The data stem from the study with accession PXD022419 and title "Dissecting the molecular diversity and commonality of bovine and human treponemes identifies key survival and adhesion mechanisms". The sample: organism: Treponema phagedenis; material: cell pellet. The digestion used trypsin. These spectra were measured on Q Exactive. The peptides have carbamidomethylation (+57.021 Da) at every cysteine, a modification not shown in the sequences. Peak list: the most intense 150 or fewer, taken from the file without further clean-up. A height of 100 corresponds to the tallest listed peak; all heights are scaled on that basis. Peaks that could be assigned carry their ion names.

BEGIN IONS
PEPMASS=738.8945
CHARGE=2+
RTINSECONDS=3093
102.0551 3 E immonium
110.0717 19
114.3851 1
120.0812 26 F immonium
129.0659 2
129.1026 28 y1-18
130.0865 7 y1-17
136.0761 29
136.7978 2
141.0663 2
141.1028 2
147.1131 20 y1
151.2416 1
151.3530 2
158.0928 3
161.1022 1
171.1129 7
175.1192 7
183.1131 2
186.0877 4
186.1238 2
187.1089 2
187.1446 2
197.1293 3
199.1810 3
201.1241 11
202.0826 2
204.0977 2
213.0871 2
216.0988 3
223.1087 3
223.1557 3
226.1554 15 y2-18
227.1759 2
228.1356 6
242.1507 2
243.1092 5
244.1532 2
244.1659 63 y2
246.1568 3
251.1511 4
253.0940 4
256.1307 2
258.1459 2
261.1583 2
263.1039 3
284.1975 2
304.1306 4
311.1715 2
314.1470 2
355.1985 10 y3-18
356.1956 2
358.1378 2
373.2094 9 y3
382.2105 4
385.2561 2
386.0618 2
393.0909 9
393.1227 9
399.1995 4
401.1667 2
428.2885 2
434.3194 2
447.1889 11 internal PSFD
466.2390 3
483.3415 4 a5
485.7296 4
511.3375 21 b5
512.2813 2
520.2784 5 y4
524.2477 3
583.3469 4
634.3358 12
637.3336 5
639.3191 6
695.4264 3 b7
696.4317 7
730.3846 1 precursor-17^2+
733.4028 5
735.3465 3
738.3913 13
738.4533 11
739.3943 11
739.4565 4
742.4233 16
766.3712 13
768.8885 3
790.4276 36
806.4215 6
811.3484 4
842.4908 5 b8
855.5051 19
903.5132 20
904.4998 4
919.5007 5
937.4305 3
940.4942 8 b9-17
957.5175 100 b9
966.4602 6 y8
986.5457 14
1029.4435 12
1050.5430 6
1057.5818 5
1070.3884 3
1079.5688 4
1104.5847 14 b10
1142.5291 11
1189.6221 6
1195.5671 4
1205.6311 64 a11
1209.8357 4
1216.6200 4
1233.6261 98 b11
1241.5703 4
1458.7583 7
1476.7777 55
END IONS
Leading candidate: RVGVVPSFDFEPK - 99%
Mods: none
Chemical formula: C69H105N17O19
Error: -1.9 ppm
From protein: Serine--tRNA ligase (serS, A0A0B7GRK3)
Protein positions: 128-140
Probable co-eluting peptide: HLGSELEVGQEIDCM(ox)VIECTPETHR, charge 4, m/z 739.59; its peaks: y1 175.1192, b2 251.1511, b5 524.2477, b6 637.3336, y5 639.3191, b7 766.3712, y8 1029.4435, y9 1142.5291